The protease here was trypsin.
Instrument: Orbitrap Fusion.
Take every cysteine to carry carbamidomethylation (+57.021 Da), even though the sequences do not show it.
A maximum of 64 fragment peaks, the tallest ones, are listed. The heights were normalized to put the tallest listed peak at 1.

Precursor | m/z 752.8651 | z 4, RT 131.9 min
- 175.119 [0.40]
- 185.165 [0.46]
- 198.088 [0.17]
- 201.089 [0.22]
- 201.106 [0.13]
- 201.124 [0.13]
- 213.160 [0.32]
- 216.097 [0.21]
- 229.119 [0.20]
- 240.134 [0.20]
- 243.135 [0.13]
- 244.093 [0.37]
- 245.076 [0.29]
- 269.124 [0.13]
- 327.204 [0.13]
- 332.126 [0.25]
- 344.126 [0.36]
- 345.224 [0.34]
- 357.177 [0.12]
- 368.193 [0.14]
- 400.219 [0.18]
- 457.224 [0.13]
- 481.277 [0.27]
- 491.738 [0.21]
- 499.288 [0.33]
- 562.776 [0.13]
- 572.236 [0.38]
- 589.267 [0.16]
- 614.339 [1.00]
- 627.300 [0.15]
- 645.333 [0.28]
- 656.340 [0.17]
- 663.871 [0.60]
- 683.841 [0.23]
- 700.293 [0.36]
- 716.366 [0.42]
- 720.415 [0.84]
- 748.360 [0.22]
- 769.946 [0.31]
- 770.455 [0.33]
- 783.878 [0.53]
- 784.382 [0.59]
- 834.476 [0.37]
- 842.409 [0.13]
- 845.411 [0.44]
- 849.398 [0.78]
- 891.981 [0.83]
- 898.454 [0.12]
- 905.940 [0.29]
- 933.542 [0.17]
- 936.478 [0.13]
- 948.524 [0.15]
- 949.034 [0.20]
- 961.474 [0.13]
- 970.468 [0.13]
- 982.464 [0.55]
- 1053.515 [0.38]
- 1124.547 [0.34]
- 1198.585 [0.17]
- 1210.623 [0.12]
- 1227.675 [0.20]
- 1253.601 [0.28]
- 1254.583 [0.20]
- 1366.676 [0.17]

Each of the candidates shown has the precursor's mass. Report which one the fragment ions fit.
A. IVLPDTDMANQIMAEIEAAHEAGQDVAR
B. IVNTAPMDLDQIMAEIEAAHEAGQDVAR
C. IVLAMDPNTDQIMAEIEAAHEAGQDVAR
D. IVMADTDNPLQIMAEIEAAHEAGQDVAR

B, which is IVNTAPMDLDQIMAEIEAAHEAGQDVAR.

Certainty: 99%
Identified fragments: 175.119 (y1); 185.165 (a2); 198.088 (internal-NT-H2O); 201.089 (internal-AE); 201.124 (internal-DL-CO); 213.160 (b2); 216.097 (internal-NT); 229.119 (internal-DL); 243.135 (internal-EI); 244.093 (internal-DQ); 327.204 (b3); 332.126 (internal-MAE); 344.126 (internal-PMD); 345.224 (y3); 357.177 (internal-LDQ); 481.277 (b5-H2O); 491.738 (y9++); 499.288 (b5); 562.776 (y11++); 572.236 (internal-PMDLD); 627.300 (y12++); 645.333 (y6); 683.841 (y13++); 700.293 (internal-PMDLDQ); 716.366 (y7); 748.360 (y14++); 783.878 (y15++); 784.382 (y15++ M+1); 842.409 (b8); 845.411 (y8); 849.398 (y16++); 905.940 (y17++); 982.464 (y9); 1053.515 (y10); 1124.547 (y11); 1198.585 (b11); 1253.601 (y12); 1366.676 (y13)